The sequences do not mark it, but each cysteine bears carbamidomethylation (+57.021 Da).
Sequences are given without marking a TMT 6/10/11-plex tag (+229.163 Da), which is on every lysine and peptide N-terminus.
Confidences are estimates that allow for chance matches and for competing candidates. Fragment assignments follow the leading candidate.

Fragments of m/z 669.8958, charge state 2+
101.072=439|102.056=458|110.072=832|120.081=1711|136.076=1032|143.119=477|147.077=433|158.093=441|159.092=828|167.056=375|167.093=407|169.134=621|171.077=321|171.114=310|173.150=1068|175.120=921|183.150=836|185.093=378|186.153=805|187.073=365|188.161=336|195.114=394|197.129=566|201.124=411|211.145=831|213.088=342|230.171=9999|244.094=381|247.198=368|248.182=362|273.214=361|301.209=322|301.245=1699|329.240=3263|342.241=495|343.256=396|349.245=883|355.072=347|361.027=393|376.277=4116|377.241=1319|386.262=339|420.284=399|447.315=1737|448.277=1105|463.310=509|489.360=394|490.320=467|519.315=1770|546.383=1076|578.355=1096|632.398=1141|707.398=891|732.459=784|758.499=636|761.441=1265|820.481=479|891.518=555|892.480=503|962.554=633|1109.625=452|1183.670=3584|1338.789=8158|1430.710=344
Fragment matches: whole tag (230.171); parent (1338.789); y1 (376.277); b3 (519.315); y2 (447.315); F immonium (120.081); b1 (377.241); b5 (761.441); b4 (632.398); b2 (448.277); y3 (578.355); y4 (707.398); a1 (349.245); y7 (962.554); y6 (891.518); b6 (892.480); y5 (820.481); E immonium (102.056); a2 (420.284)
Top hit: FAAIEMAK (99%)
Mods: only the fixed ones | Chemical formula: C56[13C]8H105N11[15N]2O15S | Bonds covered: 7 of 7 | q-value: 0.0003 | Protein match: Enolase (eno, Q0KCE2) | Residues: 350-357 | Organism: Cupriavidus necator | Neutral mass: 1337.777 Da | Cleavage: one end was not made by the enzyme | Stretches of unproven order: none

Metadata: Biological source: Cupriavidus necator H16. Sample details: strain: H16; material: cells. Protease used: trypsin. Data were collected on Q Exactive. Multiply charged fragments may be listed at their singly charged m/z, since the data were charge-deconvoluted.